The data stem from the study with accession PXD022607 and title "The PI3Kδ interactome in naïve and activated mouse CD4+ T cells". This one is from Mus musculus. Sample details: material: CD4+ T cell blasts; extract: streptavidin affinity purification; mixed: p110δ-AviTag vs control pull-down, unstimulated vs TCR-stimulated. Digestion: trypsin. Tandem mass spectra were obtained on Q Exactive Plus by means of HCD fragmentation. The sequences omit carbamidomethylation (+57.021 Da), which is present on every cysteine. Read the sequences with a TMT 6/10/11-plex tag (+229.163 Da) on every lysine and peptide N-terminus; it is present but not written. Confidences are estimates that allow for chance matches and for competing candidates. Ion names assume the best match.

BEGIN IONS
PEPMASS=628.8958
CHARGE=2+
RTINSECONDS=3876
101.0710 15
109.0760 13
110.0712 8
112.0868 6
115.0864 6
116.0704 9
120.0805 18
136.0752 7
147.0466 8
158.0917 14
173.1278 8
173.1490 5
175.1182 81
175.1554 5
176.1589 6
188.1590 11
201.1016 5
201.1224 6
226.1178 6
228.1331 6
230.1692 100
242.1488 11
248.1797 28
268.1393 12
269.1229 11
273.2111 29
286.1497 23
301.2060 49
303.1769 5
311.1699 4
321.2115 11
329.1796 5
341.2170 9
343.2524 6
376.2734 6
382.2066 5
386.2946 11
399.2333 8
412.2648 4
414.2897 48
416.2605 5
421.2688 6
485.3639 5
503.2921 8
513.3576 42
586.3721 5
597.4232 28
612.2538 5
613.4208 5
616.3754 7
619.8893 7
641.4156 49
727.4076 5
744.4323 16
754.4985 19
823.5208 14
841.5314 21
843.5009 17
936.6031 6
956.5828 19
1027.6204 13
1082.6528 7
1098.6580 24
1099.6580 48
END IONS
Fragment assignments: 175.1182 [y1 +R] | 303.1769 [y2 +Q] | 416.2605 [y3 +L] | 503.2921 [y4 +S] | 616.3754 [y5 +L] | 744.4323 [y6 +Q] | 843.5009 [y7 +V] | 956.5828 [y8 +L] | 301.2060 [b1 +A] | 414.2897 [b2 +L] | 513.3576 [b3 +V] | 641.4156 [b4 +Q] | 754.4985 [b5 +L] | 841.5314 [b6 +S] | 158.0917 [y1-NH3] | 286.1497 [y2-NH3] | 399.2333 [y3-NH3] | 727.4076 [y6-NH3] | 823.5208 [b6-H2O] | 936.6031 [b7-H2O] | 273.2111 [a1] | 386.2946 [a2] | 485.3639 [a3] | 613.4208 [a4] | 619.8893 [p-H2O++] | 173.1278 [internal-LS-CO] | 201.1224 [internal-LS] | 228.1331 [internal-VQ] | 242.1488 [internal-QL] | 311.1699 [internal-QLS-H2O] | 329.1796 [internal-QLS] | 341.2170 [internal-LVQ] | 101.0710 [immonium Q] | 112.0868 [immonium R-NH3] | 230.1692 [tag ion]
Proposed sequence: ALVQLSLQR (firm, 99%)
Mods: only the fixed ones
Monoisotopic mass: 1255.7815 Da
Precursor mass error: -3.5 ppm
Cleavages seen: 8 of 8
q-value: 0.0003
Precursor neutral mass: 1255.777 Da